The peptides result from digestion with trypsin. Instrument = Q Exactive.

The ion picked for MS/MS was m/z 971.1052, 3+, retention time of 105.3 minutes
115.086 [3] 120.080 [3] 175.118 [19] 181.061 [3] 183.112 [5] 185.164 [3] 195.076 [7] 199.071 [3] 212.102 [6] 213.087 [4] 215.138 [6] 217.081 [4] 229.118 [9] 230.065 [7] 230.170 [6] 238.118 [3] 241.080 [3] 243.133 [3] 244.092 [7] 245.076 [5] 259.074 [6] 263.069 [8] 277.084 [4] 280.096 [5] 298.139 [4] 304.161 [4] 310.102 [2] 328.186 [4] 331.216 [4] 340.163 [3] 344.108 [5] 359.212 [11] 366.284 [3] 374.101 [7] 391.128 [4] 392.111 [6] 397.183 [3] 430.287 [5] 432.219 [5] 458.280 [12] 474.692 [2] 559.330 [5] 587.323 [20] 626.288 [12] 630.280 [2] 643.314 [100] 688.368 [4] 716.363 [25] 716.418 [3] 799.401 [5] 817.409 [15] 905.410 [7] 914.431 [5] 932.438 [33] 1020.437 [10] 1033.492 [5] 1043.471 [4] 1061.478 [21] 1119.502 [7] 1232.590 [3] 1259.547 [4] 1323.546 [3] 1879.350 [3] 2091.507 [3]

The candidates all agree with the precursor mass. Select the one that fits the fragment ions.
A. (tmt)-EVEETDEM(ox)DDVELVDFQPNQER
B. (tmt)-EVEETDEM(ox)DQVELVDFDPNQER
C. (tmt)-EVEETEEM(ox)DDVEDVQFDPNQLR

Choice B ((tmt)-EVEETDEM(ox)DQVELVDFDPNQER).

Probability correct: 0.99
Matched peaks: 120.080 -> imm. F, 175.118 -> y1, 199.071 -> internal-TD-H2O, 212.102 -> internal-PN, 213.087 -> internal-DP, 215.138 -> internal-EL-CO, 217.081 -> internal-TD, 229.118 -> internal-VE, 230.170 -> whole tag, 243.133 -> internal-EL, 244.092 -> internal-DQ, 245.076 -> internal-DE, 259.074 -> internal-EM(ox)-H2O, 263.069 -> internal-M(ox)D, 277.084 -> internal-EM(ox), 304.161 -> y2, 328.186 -> internal-LVD, 331.216 -> a1, 340.163 -> internal-PNQ, 359.212 -> b1, 374.101 -> internal-DEM(ox)-H2O, 391.128 -> internal-M(ox)DQ, 392.111 -> internal-DEM(ox), 430.287 -> a2, 432.219 -> y3, 458.280 -> b2, 559.330 -> a3, 587.323 -> b3, 626.288 -> y5-NH3, 643.314 -> y5, 688.368 -> a4, 716.363 -> b4, 799.401 -> b5-H2O, 817.409 -> b5, 905.410 -> y7, 914.431 -> b6-H2O, 932.438 -> b6, 1020.437 -> y8, 1033.492 -> a7, 1043.471 -> b7-H2O, 1061.478 -> b7, 1119.502 -> y9, 1232.590 -> y10, 1259.547 -> b9-CH4SO, 1323.546 -> b9